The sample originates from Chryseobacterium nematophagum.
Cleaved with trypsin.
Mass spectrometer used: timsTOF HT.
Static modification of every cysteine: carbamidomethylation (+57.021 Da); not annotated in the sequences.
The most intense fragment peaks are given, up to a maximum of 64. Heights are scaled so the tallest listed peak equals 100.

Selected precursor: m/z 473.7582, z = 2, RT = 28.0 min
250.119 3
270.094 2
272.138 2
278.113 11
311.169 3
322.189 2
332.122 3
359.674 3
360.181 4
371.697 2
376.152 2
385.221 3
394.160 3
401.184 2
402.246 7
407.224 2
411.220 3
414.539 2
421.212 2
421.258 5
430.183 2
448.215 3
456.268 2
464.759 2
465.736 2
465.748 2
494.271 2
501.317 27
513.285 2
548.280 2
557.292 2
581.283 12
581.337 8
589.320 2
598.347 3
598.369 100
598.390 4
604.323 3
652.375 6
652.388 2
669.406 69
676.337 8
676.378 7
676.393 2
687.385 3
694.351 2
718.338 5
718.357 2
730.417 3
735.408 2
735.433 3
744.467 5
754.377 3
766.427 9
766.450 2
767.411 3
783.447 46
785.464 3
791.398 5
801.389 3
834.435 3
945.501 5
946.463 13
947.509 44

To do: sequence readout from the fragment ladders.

Converting the precursor at m/z 473.7582 (2+) to neutral mass gives 945.502 Da.

Start at 19.018 (water plus a proton) and follow the y series from the C-terminus:
y 402.246: +383.228 = a gap (residues unknown)
y 501.317: +99.071 = V
y 598.369: +97.052 = P
y 669.406: +71.037 = A
y 783.447: +114.041 = N
Subtracting the last y ion from MH+: 163.06 = Y

Together the steps give YNAPV[383.228], with each open stretch written as its mass.

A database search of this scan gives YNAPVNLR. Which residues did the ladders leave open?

NLR accounts for the 383.228 gap (calc. 383.228).
The peptide's calculated mass is 945.503 Da.

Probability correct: 0.99
Interpreted peaks: 250.12 [a2]; 278.11 [b2]; 311.17 [int PVN]; 332.12 [b3-NH3]; 385.22 [y3-NH3]; 402.25 [y3]; 464.76 [prec-H2O 2+]; 501.32 [y4]; 581.34 [y5-NH3]; 598.37 [y5]; 652.38 [y6-NH3]; 669.41 [y6]; 766.43 [y7-NH3]; 783.45 [y7]